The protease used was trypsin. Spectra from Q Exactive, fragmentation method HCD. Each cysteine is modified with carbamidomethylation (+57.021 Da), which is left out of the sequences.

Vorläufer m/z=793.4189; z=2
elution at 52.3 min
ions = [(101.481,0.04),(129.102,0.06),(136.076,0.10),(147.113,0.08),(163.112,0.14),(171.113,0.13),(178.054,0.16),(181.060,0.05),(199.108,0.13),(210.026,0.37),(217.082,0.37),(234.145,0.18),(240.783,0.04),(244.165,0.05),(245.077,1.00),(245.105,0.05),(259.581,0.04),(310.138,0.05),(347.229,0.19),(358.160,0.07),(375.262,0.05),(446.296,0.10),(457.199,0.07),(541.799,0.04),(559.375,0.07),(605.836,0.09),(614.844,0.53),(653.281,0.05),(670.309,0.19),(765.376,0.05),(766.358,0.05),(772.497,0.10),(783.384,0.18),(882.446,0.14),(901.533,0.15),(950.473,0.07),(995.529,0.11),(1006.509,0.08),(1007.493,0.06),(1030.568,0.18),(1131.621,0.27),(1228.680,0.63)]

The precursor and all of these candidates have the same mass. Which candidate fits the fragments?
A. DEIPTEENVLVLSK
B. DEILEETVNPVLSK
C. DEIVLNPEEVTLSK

DEIPTEENVLVLSK, labeled A. The number of matched b and y ions is 13 for A, 8 for B and 7 for C.

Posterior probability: 99%
Fragment assignments:
147.113	y1+ +K
234.145	y2+ +S
347.229	y3+ +L
446.296	y4+ +V
559.375	y5+ +L
772.497	y7+ +NV
901.533	y8+ +E
1030.568	y9+ +E
1131.621	y10+ +T
1228.680	y11+ +P
614.844	y11++
245.077	b2+ +DE
358.160	b3+ +I
129.102	y1-H2O+
605.836	y11-H2O++
217.082	a2+
171.113	int(PT-CO)
199.108	int(PT)
670.309	int(PTEENV)